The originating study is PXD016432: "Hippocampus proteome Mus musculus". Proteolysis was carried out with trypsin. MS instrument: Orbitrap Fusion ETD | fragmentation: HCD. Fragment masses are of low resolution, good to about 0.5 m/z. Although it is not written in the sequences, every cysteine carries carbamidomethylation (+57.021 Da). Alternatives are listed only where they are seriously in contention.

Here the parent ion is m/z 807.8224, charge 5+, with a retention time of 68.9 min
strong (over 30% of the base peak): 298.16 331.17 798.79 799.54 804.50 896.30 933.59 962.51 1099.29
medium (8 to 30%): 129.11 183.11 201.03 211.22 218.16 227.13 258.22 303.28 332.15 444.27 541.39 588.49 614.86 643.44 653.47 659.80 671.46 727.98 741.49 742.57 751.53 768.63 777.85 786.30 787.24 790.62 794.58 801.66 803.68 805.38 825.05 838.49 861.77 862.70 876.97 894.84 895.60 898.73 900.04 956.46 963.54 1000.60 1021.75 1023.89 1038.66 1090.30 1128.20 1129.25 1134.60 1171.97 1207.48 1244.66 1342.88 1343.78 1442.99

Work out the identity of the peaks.
129.11 (y1-H2O) | 218.16 (b2) | 258.22 (y2-NH3) | 303.28 (a3) | 331.17 (b3) | 444.27 (b4) | 541.39 (b5) | 741.49 (b7) | 742.57 (y6) | 804.50 (prec-H2O(5+)) | 838.49 (b8) | 895.60 (y23(3+)) | 933.59 (y24(3+)) | 962.51 (y25(3+)) | 1000.60 (y8) | 1021.75 (y17(2+)) | 1023.89 (y27(3+)) | 1038.66 (b10) | 1090.30 (y18(2+)) | 1099.29 (y29(3+)) | 1171.97 (y19(2+)) | 1207.48 (y20(2+)) | 1244.66 (y10) | 1342.88 (y23(2+)) | 1442.99 (y25(2+))

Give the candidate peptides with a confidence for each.
1. CGLLPISPEALSLGDVAYHDYHGILVDEEEKILIQK 99%